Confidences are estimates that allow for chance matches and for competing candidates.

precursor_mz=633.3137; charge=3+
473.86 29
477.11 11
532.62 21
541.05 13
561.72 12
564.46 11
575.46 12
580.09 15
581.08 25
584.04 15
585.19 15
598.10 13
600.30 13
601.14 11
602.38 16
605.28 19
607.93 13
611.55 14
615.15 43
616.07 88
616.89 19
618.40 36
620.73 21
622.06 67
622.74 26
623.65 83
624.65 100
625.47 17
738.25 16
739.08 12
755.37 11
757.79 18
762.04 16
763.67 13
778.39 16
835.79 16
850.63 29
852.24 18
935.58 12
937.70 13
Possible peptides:
  SNTNHEHDQPSHLLLR (very likely, 90%)
Modifications: none | Molecular formula: C79H124N28O27 | Monoisotopic mass: 1896.9191 Da | Intensity explained: 13% | Cleavages seen: 2 of 15 | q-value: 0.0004 | Measured neutral mass: 1896.919 Da | Order not fixed by the main ion series: S1-P10, H12-R16
Peak assignments:
473.86 29 = ?
477.11 11 = ?
532.62 21 = ?
541.05 13 = ?
561.72 12 = ?
564.46 11 = ?
575.46 12 = ?
580.09 15 = ?
581.08 25 = b10(2+)
584.04 15 = ?
585.19 15 = ?
598.10 13 = ?
600.30 13 = ?
601.14 11 = ?
602.38 16 = ?
605.28 19 = ?
607.93 13 = ?
611.55 14 = ?
615.15 43 = ?
616.07 88 = ?
616.89 19 = ?
618.40 36 = ?
620.73 21 = ?
622.06 67 = ?
622.74 26 = ?
623.65 83 = ?
624.65 100 = b11(2+)
625.47 17 = ?
738.25 16 = ?
739.08 12 = ?
755.37 11 = ?
757.79 18 = ?
762.04 16 = ?
763.67 13 = ?
778.39 16 = ?
835.79 16 = ?
850.63 29 = ?
852.24 18 = ?
935.58 12 = ?
937.70 13 = ?

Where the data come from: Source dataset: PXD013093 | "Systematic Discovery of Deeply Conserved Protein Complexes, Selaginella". Taxonomy: Selaginella moellendorffii. Experimental condition: run type: fraction series; material: green tissue; extract: native protein extract, size exclusion chromatography; fraction: SEC fraction 03. The protease used was trypsin. Instrument: Orbitrap Fusion Lumos. The fragment scans are low resolution (about ±0.5 m/z).